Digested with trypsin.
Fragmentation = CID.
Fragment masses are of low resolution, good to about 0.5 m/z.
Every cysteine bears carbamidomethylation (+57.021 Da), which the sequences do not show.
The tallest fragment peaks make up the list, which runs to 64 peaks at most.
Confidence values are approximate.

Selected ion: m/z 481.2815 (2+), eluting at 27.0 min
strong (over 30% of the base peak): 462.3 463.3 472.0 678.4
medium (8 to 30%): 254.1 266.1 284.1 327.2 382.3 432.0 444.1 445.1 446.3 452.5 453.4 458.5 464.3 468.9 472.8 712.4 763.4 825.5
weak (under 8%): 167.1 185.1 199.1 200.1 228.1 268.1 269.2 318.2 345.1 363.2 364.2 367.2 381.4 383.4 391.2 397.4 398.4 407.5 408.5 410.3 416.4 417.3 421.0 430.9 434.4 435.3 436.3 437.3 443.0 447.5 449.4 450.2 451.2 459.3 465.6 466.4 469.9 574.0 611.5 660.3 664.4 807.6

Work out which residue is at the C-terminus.
Lysine [K].

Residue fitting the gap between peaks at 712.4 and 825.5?
For a gap of 113.1, the match is leucine or isoleucine (L/I), with residue mass 113.1.

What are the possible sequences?
K[+8.0142]IAELDEK[+8.0142]
Conf.: almost certain, 99%

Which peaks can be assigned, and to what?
{"y(2)+": 284.1, "y(6)+": 712.4, "y(7)+": 825.5, "b(6)+": 678.4, "y(2)-H2O+": 266.1, "y(3)-NH3+": 382.3, "b(6)-H2O+": 660.3, "precursor-H2O++": 472.0, "y(3)-NH3+ isotope": 383.4}

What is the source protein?
Uncharacterized protein (NWMN_0958, A0A0H3KFP6), residues 50 to 57.

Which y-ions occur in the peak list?
y2, y6 and y7.